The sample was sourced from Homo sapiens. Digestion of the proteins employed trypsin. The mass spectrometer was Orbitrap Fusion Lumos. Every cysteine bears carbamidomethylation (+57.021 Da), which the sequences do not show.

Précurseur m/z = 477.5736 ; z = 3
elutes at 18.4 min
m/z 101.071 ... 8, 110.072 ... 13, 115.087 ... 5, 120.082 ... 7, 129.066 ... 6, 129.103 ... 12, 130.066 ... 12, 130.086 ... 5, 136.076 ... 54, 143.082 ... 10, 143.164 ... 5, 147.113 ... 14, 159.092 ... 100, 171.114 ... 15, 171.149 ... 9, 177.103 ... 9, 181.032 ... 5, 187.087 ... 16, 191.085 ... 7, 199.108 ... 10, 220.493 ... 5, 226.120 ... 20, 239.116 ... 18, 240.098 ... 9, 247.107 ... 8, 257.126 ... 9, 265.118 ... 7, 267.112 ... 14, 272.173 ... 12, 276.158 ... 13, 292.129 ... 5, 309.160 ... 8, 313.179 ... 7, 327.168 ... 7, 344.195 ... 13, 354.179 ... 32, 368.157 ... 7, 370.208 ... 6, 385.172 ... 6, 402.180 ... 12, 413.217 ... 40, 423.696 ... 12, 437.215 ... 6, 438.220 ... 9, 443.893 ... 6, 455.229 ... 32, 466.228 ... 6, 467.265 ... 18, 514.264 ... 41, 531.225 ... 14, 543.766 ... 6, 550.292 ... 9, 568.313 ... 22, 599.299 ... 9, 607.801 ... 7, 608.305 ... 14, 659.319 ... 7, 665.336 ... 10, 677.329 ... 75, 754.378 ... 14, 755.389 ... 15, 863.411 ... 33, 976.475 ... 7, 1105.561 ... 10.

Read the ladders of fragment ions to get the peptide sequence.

The 3+ precursor at m/z 477.5736 corresponds to a neutral mass of 1429.699 Da.

Here is the y series, read from the C-terminus and starting from water plus a proton (19.018):
y1 147.113: +128.095 = K
y2 276.158: +129.045 = E
y3 413.217: +137.059 = H
y4 514.264: +101.047 = T
y5 677.329: +163.065 = Y
y6 863.411: +186.082 = W
Interval from the last y ion to the full peptide (MH+): 567.30 = an unresolved gap

Take a proton (1.007) as the start and read the b series from the N-terminus:
b2 199.108: +198.101 = a mass that would fit P + T
b3 327.168: +128.060 = Q
b4 455.229: +128.061 = Q
b5 568.313: +113.084 = L/I

Reading, N- to C-terminus: [gap 198.101]QQLWYTHEK (unresolved stretches are given as masses). Read L as L or I.

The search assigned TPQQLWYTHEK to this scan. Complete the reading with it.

The gap of 198.101 is TP, calculated 198.100.
Its calculated mass is 1429.699 Da, and the precursor gives 1429.699.

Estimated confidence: very strong, 99%
Fragment ions:
ion	m/z
imm(Q)	101.071
imm(H)	110.072
y(1)-18	129.103
y(1)-17	130.086
imm(Y)	136.076
y(1)	147.113
imm(W)	159.092
a(2)	171.114
b(2)	199.108
internal PQ	226.120
internal TH	239.116
internal YT-18	247.107
internal QQ	257.126
internal YT	265.118
internal HE	267.112
y(2)	276.158
b(3)-18	309.160
b(3)	327.168
internal PQQ	354.179
internal THE	368.157
internal QQL	370.208
internal YTH	402.180
y(3)	413.217
y(6)-17(2+)	423.696
b(4)-18	437.215
y(10)(3+)	443.893
b(4)	455.229
internal PQQL	467.265
y(4)	514.264
internal YTHE	531.225
b(5)	568.313
y(9)-18(2+)	607.801
y(9)-17(2+)	608.305
y(5)-18	659.319
y(10)(2+)	665.336
y(5)	677.329
y(6)	863.411